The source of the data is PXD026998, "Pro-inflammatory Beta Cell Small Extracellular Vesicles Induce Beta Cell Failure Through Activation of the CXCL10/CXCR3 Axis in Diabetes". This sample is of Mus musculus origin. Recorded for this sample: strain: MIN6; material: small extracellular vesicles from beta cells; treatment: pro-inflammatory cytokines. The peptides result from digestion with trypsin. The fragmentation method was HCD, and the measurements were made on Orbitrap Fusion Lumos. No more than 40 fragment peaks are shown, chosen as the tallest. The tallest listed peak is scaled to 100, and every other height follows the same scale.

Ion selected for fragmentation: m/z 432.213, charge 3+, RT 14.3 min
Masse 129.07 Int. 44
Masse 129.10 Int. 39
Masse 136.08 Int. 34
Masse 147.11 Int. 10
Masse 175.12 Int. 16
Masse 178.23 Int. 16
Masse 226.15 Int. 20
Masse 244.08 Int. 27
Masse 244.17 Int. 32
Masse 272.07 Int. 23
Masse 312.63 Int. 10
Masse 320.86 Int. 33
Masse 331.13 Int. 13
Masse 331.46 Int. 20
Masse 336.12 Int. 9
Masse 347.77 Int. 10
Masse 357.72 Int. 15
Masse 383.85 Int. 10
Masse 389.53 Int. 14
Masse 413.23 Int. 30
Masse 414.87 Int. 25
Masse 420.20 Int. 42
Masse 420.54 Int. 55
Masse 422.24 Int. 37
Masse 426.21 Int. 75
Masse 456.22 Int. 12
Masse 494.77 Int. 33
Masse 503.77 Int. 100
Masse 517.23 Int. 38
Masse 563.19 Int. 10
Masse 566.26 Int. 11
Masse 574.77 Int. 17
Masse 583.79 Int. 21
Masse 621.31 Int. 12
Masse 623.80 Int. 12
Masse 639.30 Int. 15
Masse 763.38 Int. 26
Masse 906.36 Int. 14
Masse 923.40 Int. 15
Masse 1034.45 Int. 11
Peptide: QC[Carbamidomethyl]YERGEKPK (confidence 99%)
PTMs: carbamidomethylation on C2
Calculated monoisotopic mass: 1293.6136 Da
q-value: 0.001
Stretches of unproven order: R5-K8
Peak assignments: 129.10 [y1-H2O]; 136.08 [imm Y]; 147.11 [y1]; 226.15 [y2-H2O]; 244.17 [y2]; 272.07 [b2-NH3]; 357.72 [y6(2+)]; 389.53 [y9(3+)]; 413.23 [y7-H2O(2+)]; 422.24 [y7(2+)]; 426.21 [prec-H2O(3+)]; 494.77 [y8-H2O(2+)]; 503.77 [y8(2+)]; 517.23 [b8-H2O(2+)]; 563.19 [b4-H2O]; 566.26 [b9-NH3(2+)]; 574.77 [b9(2+)]; 583.79 [y9(2+)]; 906.36 [b7-NH3]; 1034.45 [b8-NH3]